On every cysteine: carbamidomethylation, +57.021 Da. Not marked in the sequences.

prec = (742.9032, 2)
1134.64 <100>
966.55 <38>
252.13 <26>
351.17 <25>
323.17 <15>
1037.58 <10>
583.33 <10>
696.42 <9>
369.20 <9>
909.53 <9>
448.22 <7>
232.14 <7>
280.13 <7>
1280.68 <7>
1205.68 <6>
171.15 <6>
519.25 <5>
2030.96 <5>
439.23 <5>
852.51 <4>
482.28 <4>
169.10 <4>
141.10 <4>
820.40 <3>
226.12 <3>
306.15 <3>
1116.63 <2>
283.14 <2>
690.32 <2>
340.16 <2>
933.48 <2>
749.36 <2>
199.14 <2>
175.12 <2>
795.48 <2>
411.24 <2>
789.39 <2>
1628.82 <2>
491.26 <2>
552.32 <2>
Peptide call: (pyro)-QPAAPAGGGVITLHGR (confident, 99%)
PTMs: cyclisation to pyroglutamate on the N-terminus | Theoretical neutral mass: 1483.7896 Da | Mass error: +1.5 ppm | Share of listed intensity explained: 87% | Cleavages seen: 13 of 15 | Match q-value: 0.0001 | Stretches of unproven order: Q1-A3
Annotated peaks: 141.10 -> PA-CO internal, 169.10 -> PA internal, 175.12 -> y1, 226.12 -> PAG internal, 232.14 -> y2, 252.13 -> a3, 280.13 -> b3, 283.14 -> PAGG internal, 323.17 -> a4, 340.16 -> PAGGG internal, 351.17 -> b4, 369.20 -> y3, 439.23 -> PAGGGV internal, 448.22 -> b5, 482.28 -> y4, 583.33 -> y5, 690.32 -> b9, 696.42 -> y6, 789.39 -> b10, 795.48 -> y7, 852.51 -> y8, 909.53 -> y9, 966.55 -> y10, 1037.58 -> y11, 1134.64 -> y12, 1205.68 -> y13

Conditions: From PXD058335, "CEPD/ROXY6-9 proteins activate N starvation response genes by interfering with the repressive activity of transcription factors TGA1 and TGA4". The sample was prepared from Arabidopsis thaliana. Recorded for this sample: strain: Col-0; material: root; treatment: biotin 150 µM, 1 h; extract: streptavidin pull-down of biotinylated proteins. Proteins were subjected to digestion with trypsin. MS instrument: Q Exactive HF. Fragment m/z values are singly charged equivalents where a charge could be assigned, and as recorded otherwise.